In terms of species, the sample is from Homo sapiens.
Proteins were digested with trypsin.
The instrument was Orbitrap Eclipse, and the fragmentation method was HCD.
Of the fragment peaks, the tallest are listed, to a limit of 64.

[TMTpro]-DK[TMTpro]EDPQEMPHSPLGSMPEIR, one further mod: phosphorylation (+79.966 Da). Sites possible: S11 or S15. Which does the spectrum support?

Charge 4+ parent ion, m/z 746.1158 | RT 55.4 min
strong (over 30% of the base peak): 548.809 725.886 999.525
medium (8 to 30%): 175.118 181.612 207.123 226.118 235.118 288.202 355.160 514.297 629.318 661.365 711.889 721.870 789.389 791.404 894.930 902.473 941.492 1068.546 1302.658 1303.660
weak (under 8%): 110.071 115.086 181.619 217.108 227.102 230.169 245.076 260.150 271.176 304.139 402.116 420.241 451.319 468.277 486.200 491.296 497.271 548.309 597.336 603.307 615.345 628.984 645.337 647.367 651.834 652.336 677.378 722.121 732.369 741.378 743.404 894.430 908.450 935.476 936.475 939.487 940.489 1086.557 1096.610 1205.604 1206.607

So it is S11: [TMTpro]-DK[TMTpro]EDPQEMPHS[Phospho]PLGSMPEIR. Putting the modification on S11 matches y7 at 789.389, y8 at 902.473 and y9 at 999.525; putting it on S15 does not.

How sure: 99%
Fragment ions: 110.071 (imm. H); 175.118 (y1); 207.123 (int. PH-CO); 226.118 (int. PQ); 227.102 (int. PE); 235.118 (int. PH); 245.076 (int. ED); 271.176 (y2-NH3); 288.202 (y2); 355.160 (int. PQE); 402.116 (int. PHS[Phospho]); 420.241 (b1); 486.200 (int. PQEM); 491.296 (b3 2+); 497.271 (y4-NH3); 514.297 (y4); 548.809 (b4 2+); 597.336 (b5 2+); 603.307 (y11-H3PO4 2+); 645.337 (y5); 651.834 (y12-H3PO4 2+); 652.336 (y12-H3PO4 2+ isotope); 661.365 (b6 2+); 677.378 (int. K[TMTpro]ED); 725.886 (b7 2+); 732.369 (y6); 789.389 (y7); 791.404 (b8 2+); 894.430 (y16-H3PO4 2+); 902.473 (y8); 999.525 (y9); 1068.546 (y10-H3PO4); 1096.610 (b4); 1205.604 (y11-H3PO4); 1206.607 (y11-H3PO4 isotope); 1302.658 (y12-H3PO4); 1303.660 (y12-H3PO4 isotope)